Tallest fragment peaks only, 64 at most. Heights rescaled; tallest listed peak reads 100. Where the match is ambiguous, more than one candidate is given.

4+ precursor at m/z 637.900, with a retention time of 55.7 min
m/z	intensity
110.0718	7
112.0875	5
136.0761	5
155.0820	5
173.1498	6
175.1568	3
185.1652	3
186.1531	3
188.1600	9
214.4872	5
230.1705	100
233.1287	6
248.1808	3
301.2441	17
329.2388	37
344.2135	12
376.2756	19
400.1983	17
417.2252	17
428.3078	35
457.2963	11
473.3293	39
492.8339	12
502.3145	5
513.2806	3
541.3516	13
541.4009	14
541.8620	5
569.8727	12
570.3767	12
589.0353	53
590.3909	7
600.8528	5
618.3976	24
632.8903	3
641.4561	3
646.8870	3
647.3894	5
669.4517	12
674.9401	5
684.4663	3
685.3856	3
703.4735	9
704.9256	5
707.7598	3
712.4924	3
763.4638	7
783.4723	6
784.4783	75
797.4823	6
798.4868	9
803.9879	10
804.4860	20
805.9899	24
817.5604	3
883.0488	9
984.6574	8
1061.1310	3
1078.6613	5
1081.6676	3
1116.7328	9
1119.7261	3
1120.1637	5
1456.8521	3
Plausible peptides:
#1 (tmt)-VVIQDPYRLPGPPGK(tmt)PK(tmt)	confident, 99%
Mods: a TMT 6/10/11-plex tag on the N-terminus, a TMT 6/10/11-plex tag on K15 and a TMT 6/10/11-plex tag on K17 | Elemental formula: C111[13C]12H201N26[15N]3O28 | Explained intensity: 66% | Bonds covered: 10 of 16 | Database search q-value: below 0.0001 | Source protein: Titin (Ttn, A2ASS6) | Residues: 17379-17395 | Taxon: Mus musculus | Observed mass: 2547.571 Da | Order not fixed by the main ion series: I3-Q4, P6-R8, G11-P12, P13-K15
Assigned peaks:
110.0718	7	?
112.0875	5	R-NH3 immonium
136.0761	5	Y immonium
155.0820	5	PG internal
173.1498	6	?
175.1568	3	?
185.1652	3	?
186.1531	3	?
188.1600	9	?
214.4872	5	?
230.1705	100	tag ion
233.1287	6	?
248.1808	3	?
301.2441	17	a1
329.2388	37	b1
344.2135	12	?
376.2756	19	y1
400.1983	17	?
417.2252	17	PYR internal
428.3078	35	b2
457.2963	11	?
473.3293	39	y2
492.8339	12	y5²⁺
502.3145	5	?
513.2806	3	?
541.3516	13	?
541.4009	14	?
541.8620	5	?
569.8727	12	y7²⁺
570.3767	12	y7²⁺ 13C
589.0353	53	y12³⁺
590.3909	7	?
600.8528	5	b8²⁺
618.3976	24	y8²⁺
632.8903	3	?
641.4561	3	a4
646.8870	3	?
647.3894	5	?
669.4517	12	b4
674.9401	5	y9²⁺
684.4663	3	?
685.3856	3	?
703.4735	9	?
704.9256	5	?
707.7598	3	y15³⁺
712.4924	3	?
763.4638	7	PGPPGK(tmt) internal
783.4723	6	?
784.4783	75	b5
797.4823	6	?
798.4868	9	?
803.9879	10	?
804.4860	20	?
805.9899	24	?
817.5604	3	?
883.0488	9	y12²⁺
984.6574	8	y5
1061.1310	3	y15²⁺
1078.6613	5	?
1081.6676	3	?
1116.7328	9	?
1119.7261	3	?
1120.1637	5	?
1456.8521	3	?

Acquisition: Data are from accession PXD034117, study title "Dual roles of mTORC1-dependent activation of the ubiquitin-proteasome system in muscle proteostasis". Taxonomy: Mus musculus. Recorded for this sample: material: skeletal muscle. Enzyme used for proteolysis: trypsin. Source instrument: Q Exactive HF.